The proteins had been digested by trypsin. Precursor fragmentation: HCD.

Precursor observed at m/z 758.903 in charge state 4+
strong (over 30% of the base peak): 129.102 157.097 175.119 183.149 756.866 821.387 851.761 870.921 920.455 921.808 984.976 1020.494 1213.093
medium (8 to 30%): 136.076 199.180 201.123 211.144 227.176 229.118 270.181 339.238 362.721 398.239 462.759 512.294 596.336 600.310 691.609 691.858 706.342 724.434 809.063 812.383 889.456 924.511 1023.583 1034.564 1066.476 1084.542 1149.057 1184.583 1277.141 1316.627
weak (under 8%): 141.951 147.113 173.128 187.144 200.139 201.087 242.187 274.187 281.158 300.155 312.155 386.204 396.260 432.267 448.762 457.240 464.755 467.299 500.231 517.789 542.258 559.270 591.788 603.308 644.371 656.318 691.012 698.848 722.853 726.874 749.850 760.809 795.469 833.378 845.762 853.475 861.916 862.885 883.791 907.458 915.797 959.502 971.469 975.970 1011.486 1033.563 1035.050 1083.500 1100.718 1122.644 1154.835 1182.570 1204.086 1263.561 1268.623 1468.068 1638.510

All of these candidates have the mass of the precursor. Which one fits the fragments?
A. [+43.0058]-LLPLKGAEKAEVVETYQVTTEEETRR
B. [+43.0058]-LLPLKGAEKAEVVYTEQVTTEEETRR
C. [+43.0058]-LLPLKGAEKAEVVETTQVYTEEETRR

It is C, [+43.0058]-LLPLKGAEKAEVVETTQVYTEEETRR. Matched fragment ions of the b and y series: 22 for A, 20 for B and 25 for C.

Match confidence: very high, 99%
Labelled peaks: 129.10: a1; 136.08: imm. Y; 157.10: b1; 175.12: y1; 183.15: int LP-CO; 200.14: int KA; 201.09: int AE; 201.12: int EV-CO; 211.14: int LP; 229.12: int EV; 242.19: a2; 270.18: b2; 281.16: y4²⁺; 300.16: int AEV; 339.24: a3; 386.20: int KGAE; 396.26: int PLKG; 432.27: y3; 467.30: int PLKGA; 542.26: y8²⁺; 591.79: y9²⁺; 596.34: int PLKGAE; 691.61: y24⁴⁺; 691.86: y24⁴⁺ M+1; 706.34: y11²⁺; 756.87: y12²⁺; 809.06: y21³⁺; 812.38: y13-H2O²⁺; 821.39: y13²⁺; 851.76: y22³⁺; 853.48: b16-NH3²⁺; 861.92: y14-H2O²⁺; 870.92: y14²⁺; 889.46: y23³⁺; 921.81: y24³⁺; 959.50: y25³⁺; 975.97: y16-H2O²⁺; 984.98: y16²⁺; 1011.49: y17-H2O²⁺; 1020.49: y17²⁺; 1066.48: y8-NH3; 1083.50: y8; 1084.54: y18²⁺; 1149.06: y19²⁺; 1182.57: y9; 1184.58: y20²⁺; 1204.09: y21-H2O²⁺; 1213.09: y21²⁺; 1268.62: y22-NH3²⁺; 1277.14: y22²⁺